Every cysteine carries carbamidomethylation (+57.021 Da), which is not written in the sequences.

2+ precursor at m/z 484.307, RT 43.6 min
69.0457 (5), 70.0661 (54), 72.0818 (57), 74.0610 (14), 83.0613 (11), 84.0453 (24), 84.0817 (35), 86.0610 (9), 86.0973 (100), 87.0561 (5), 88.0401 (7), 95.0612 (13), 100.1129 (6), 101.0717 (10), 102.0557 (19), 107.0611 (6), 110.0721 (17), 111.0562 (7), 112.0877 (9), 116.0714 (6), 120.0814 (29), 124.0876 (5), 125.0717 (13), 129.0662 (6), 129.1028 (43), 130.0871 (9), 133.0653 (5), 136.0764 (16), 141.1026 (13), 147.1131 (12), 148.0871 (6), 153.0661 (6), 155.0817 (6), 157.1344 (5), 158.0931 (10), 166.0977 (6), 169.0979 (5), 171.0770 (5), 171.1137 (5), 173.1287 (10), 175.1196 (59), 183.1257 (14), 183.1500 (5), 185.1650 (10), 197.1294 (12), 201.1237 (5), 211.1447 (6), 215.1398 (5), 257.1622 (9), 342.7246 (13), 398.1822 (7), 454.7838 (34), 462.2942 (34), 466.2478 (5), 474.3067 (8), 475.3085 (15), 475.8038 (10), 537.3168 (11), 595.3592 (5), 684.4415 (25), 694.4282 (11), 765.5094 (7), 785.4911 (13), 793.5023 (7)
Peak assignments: [(175.1196, "y1"), (474.3067, "y4"), (684.4415, "y6"), (342.7246, "y6(2+)"), (785.4911, "y7"), (183.1257, "b1"), (595.3592, "b5"), (694.4282, "b6"), (793.5023, "b7"), (158.0931, "y1-NH3"), (257.1622, "y2-NH3"), (475.3085, "prec-H2O(2+)"), (173.1287, "int. TV-CO"), (183.1500, "int. PI-CO"), (197.1294, "int. IT-H2O"), (201.1237, "int. TV"), (211.1447, "int. PI"), (215.1398, "int. IT"), (70.0661, "immonium P"), (72.0818, "immonium V"), (74.0610, "immonium T"), (86.0973, "immonium L/I"), (112.0877, "immonium R-NH3")]
Leading candidate: [Delta:H(2)C(2)]-RTPITVVR
Confidence in the match: good
Other contenders: nothing close
Intensity explained: 49%
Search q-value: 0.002
From protein: Gelsolin (Gsn, P13020)
Residues: 739-746
Organism: Mus musculus
Observed mass: 966.599 Da

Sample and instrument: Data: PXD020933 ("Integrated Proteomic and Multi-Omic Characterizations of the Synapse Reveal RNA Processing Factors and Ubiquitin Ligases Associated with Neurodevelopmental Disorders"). Species in the dataset: Homo sapiens and Mus musculus. Recorded for this sample: material: cortex; genotype: wild type; treatment: immunoprecipitation with anti-CUL3; time: adult; extract: immunoprecipitate. Digestion enzyme: trypsin. Acquisition details: instrument Q Exactive, fragmentation HCD.